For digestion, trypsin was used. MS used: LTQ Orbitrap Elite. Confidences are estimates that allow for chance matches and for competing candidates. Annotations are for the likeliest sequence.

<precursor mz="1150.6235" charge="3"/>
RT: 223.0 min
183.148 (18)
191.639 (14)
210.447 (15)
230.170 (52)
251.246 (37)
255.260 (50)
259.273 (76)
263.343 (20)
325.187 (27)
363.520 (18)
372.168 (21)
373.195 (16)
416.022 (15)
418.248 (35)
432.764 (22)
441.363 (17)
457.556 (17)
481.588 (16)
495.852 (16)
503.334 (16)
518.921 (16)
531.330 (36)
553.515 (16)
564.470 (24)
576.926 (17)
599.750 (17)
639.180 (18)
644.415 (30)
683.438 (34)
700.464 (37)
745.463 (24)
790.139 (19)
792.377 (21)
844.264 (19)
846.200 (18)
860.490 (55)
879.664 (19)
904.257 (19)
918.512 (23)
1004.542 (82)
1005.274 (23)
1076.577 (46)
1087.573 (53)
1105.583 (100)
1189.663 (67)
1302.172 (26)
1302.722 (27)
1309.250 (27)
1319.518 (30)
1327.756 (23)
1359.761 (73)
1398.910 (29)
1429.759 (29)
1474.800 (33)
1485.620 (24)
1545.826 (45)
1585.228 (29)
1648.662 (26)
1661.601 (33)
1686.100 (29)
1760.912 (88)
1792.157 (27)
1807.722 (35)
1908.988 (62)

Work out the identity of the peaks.
- 700.464: y_4
- 1076.577: y_8
- 1189.663: y_9
- 1359.761: y_11
- 1474.800: y_12
- 1545.826: y_13
- 1760.912: y_15
- 418.248: b_2
- 531.330: b_3
- 644.415: b_4
- 745.463: b_5
- 860.490: b_6
- 1004.542: b_8
- 1105.583: b_9
- 1429.759: b_12
- 683.438: y_4-NH3
- 1087.573: b_9-H2O
- 503.334: a_3
- 325.187: internal PIN
- 230.170: intact tag

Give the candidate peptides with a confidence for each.
(tmt)-STLITDGSTPINLFNTAN(deam)GLIGGMMPAK(tmt)R (0.98)

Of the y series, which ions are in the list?
y4, y8, y9, y11, y12, y13 and y15.

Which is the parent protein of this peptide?
Major vault protein (MGAL_10B032723, A0A8B6C603), residues 868 to 896; it is shared, with other genes numbering 1.

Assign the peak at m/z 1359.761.
m/z 1359.761 is assigned as y_11, that is, the last 11 residues (GLIGGMMPAKR), charge 1+.

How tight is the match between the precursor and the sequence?
A theoretical m/z of 1150.6227 puts the error at +0.7 ppm.